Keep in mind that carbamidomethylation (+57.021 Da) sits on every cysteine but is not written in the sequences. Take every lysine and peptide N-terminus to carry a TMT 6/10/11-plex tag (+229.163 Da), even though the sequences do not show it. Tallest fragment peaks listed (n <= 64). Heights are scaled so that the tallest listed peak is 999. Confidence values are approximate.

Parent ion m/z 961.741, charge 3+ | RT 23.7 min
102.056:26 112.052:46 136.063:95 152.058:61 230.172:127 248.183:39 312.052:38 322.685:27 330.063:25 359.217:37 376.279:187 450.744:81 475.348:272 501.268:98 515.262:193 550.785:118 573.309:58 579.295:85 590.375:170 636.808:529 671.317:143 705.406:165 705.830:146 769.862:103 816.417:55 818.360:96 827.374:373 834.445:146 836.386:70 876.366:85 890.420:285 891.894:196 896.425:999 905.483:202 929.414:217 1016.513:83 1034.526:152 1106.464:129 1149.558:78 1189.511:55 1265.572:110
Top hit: EREAANEAGDS[Phospho]S[Phospho]QDEAEDDVK
Reliability: 0.99
Lower-ranked matches: none in contention
Elemental formula: C103[13C]8H179N29[15N]2O54P2; Calculated monoisotopic mass: 2882.1898 Da; Matched intensity: 47%; Cleavages seen: 15 of 20; Observed mass: 2882.201 Da
Fragment ions: [(636.808, "b10(2+)"), (475.348, "y2"), (905.483, "y6"), (515.262, "b7(2+)"), (376.279, "y1"), (590.375, "y3"), (705.406, "y4"), (1034.526, "y7"), (834.445, "y5"), (671.317, "b11-H3PO4(2+)"), (230.172, "cleaved tag"), (550.785, "b8(2+)"), (579.295, "b9(2+)"), (876.366, "b14-H3PO4(2+)"), (1016.513, "y7-H2O"), (450.744, "b6(2+)"), (1149.558, "y8"), (359.217, "b1"), (322.685, "b3(2+)"), (102.056, "imm(E)")]

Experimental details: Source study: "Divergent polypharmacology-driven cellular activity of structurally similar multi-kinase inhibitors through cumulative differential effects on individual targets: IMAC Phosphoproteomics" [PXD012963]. Taxon: Homo sapiens. Experimental condition: strain: NCI-H1155; material: cells; health: lung cancer cell line; dose: 1 µM; time: 3 h; extract: IMAC phosphopeptide enrichment; tmt channels: DMSO vehicle, foretinib, cabozantinib (duplicates each). Proteins were digested with trypsin. The experiment used Q Exactive as its mass spectrometer.